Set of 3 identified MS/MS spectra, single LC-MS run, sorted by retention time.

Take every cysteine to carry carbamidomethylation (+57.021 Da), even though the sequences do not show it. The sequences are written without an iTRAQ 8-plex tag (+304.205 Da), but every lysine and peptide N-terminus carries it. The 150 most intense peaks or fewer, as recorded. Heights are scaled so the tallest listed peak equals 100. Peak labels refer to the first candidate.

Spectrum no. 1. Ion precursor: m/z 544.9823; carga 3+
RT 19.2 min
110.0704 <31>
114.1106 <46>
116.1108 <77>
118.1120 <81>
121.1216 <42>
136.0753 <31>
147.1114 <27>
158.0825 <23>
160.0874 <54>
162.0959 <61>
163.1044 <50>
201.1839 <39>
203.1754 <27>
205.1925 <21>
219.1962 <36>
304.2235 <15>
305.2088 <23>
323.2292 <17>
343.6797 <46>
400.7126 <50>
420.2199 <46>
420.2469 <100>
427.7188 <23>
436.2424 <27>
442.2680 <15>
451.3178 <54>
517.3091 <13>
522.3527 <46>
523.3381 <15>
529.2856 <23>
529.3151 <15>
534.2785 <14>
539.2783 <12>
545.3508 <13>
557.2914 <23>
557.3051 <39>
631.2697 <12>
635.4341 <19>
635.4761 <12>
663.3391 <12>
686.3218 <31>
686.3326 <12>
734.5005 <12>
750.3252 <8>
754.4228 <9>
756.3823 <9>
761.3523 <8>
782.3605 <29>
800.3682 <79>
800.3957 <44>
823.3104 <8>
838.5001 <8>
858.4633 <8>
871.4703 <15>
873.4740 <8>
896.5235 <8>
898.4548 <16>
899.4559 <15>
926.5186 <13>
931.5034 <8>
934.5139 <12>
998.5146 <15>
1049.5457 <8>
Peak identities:
y(1) +K	451.3178
y(2) +A	522.3527
y(3) +I	635.4341
y(4) +V	734.5005
b(1) +D	420.2469
b(2) +H	557.3051
b(3) +E	686.3326
b(3)^2+	343.6797
b(4) +N	800.3957
b(6) +VV	998.5146
b(2)-H2O	539.2783
b(4)-H2O	782.3605
imm. H	110.0704
reporter	114.1106
reporter	116.1108
reporter	118.1120
reporter	121.1216
Matches:
1. DHENVVIAK (very high, 99%)
Elemental formula: C58[13C]14H121N19[15N]2O21; Matched intensity: 41%; Taxon: Felis catus

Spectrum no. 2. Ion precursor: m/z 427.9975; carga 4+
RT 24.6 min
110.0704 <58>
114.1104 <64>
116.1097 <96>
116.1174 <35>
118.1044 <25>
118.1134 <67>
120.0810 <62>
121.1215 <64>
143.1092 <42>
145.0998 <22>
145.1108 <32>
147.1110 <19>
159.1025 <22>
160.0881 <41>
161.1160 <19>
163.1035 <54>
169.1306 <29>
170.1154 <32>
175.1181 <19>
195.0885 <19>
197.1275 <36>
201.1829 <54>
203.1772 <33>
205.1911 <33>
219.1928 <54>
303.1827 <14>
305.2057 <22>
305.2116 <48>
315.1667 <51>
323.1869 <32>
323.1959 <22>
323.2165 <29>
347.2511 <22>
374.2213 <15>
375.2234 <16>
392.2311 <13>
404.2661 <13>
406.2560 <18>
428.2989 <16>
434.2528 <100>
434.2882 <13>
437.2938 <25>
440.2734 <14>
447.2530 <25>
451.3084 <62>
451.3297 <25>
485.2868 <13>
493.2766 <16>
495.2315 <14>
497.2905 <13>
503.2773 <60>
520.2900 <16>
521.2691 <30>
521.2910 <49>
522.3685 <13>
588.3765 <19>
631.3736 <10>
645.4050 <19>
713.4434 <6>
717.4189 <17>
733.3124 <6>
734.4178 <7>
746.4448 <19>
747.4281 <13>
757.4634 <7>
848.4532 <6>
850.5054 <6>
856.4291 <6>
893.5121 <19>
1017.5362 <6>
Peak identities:
y(2) +HK	588.3765
y(3) +G	645.4050
y(4) +T	746.4448
y(5) +F	893.5121
y(5)^2+	447.2530
b(1) +E	434.2528
b(2) +S	521.2910
b(4) +PV	717.4189
y(1)-NH3	434.2882
b(2)-H2O	503.2773
a(1)	406.2560
imm. H	110.0704
intact tag	305.2116
reporter	114.1104
reporter	116.1097
reporter	116.1174
reporter	118.1044
reporter	118.1134
reporter	121.1215
Matches:
1. ESPVVFTGHK (very high, 99%)
Elemental formula: C64[13C]14H125N19[15N]2O21; Matched intensity: 40%; Taxon: Felis catus

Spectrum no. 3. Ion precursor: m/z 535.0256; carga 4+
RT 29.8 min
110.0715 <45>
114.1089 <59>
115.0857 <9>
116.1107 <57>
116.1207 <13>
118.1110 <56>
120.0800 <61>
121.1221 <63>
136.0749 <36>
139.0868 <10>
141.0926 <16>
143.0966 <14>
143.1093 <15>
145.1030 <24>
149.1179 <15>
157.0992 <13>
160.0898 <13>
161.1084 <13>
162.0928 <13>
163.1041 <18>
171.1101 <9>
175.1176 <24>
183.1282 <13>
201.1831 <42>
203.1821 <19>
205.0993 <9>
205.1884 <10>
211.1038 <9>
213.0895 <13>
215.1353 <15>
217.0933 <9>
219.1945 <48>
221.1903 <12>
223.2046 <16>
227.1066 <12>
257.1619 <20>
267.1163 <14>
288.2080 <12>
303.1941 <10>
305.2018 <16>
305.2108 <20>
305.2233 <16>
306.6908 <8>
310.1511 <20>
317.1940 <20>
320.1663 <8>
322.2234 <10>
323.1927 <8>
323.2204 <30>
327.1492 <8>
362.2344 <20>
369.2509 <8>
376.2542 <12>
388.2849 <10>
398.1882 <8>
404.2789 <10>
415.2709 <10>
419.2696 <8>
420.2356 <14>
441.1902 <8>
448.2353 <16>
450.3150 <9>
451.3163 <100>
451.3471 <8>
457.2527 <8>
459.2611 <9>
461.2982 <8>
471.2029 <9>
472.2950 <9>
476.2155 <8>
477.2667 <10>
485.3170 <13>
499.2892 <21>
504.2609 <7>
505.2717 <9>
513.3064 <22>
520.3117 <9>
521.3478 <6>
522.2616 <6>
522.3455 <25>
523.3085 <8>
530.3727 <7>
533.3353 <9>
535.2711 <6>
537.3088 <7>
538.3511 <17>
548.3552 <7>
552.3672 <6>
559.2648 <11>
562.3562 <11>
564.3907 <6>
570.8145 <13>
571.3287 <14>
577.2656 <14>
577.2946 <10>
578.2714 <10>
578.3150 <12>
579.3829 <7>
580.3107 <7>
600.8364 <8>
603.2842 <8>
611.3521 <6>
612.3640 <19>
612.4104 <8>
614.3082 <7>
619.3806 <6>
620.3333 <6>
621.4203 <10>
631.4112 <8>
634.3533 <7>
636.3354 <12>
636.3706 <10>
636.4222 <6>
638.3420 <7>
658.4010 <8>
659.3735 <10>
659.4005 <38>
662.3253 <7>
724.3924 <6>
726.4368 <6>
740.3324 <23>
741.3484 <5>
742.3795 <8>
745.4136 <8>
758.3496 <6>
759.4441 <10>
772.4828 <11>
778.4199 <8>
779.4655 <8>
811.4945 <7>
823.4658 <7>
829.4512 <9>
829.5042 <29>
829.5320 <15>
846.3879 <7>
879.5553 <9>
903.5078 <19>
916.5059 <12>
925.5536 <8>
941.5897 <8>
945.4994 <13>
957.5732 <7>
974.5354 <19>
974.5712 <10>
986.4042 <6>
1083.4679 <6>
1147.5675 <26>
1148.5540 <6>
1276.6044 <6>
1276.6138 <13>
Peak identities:
y(1) +R	175.1176
y(2) +L	288.2080
y(3) +C	448.2353
y(4) +E	577.2656
y(5) +Y	740.3324
y(7) +DM	986.4042
y(8) +P	1083.4679
y(12)^2+	741.3484
b(6)	957.5732
y(4)-H2O	559.2648
imm. H	110.0715
imm. Y	136.0749
intact tag	305.2108
reporter	114.1089
reporter	116.1107
reporter	116.1207
reporter	118.1110
reporter	121.1221
y(4) 13C	578.2714
Matches:
1. LTHTSLPPDMYECLR (high, 90%)
Elemental formula: C86[13C]7H149N24[15N]O28S2; Matched intensity: 22%; Taxon: Felis catus

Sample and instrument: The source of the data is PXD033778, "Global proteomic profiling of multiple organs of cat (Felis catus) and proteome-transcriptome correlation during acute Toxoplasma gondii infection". Sample origin: Felis catus. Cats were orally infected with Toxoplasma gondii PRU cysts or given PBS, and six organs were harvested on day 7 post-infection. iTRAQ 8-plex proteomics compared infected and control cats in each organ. Experimental condition: time: 7 days post-infection. Proteins were cut into peptides with trypsin. The mass spectrometer was TripleTOF 5600.